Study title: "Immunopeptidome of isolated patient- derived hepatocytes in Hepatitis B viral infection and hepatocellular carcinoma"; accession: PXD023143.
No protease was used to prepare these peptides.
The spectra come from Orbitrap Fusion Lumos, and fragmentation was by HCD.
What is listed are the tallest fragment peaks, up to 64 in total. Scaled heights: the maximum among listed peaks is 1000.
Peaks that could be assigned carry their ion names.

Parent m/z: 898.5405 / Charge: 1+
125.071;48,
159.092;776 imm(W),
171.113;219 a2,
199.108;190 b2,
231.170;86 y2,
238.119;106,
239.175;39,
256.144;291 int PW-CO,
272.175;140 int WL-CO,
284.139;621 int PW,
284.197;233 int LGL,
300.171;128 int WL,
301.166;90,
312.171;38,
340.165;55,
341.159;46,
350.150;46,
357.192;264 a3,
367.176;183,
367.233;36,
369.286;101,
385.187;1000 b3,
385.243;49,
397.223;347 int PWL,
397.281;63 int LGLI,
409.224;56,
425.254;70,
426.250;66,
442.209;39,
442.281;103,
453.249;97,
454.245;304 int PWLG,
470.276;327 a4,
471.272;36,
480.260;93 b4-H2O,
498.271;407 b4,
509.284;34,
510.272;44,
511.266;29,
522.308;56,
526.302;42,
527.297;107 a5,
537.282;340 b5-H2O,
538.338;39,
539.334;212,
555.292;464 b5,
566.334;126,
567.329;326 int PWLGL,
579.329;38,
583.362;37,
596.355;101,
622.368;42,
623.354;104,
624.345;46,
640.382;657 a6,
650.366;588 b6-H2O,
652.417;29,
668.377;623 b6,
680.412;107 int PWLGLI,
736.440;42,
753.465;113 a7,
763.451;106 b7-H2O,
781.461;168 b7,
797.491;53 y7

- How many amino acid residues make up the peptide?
  8 residues in total.

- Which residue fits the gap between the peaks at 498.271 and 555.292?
  They sit 57.021 apart, and that matches glycine (G) (residue mass 57.021).

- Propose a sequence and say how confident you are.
  TPWLGLIV (very strong)

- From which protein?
  Metalloproteinase inhibitor 3 (TIMP3, P35625), residues 2 to 9.